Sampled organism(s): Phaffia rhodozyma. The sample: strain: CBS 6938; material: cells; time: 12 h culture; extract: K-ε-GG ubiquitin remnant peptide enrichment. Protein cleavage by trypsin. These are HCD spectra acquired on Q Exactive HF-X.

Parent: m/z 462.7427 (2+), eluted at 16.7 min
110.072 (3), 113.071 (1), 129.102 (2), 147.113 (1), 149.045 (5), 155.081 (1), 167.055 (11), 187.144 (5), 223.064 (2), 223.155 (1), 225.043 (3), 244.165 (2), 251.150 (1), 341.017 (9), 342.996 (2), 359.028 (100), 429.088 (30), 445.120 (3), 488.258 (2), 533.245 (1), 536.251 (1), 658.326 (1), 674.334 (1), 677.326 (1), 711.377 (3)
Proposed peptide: HLSVDEPK
Confidence in the match: 90%
Calculated mass: 923.4712 Da
Protein match: Peptide hydrolase (A0A0F7SIQ9)
Location: 133-140
Precursor neutral mass: 923.471 Da
Order not fixed by the main ion series: H1-L2, S3-E6
Annotated peaks: 110.072 = immonium H | 129.102 = y(1)-H2O | 147.113 = y(1) | 223.155 = a(2) | 244.165 = y(2) | 251.150 = b(2) | 674.334 = y(6)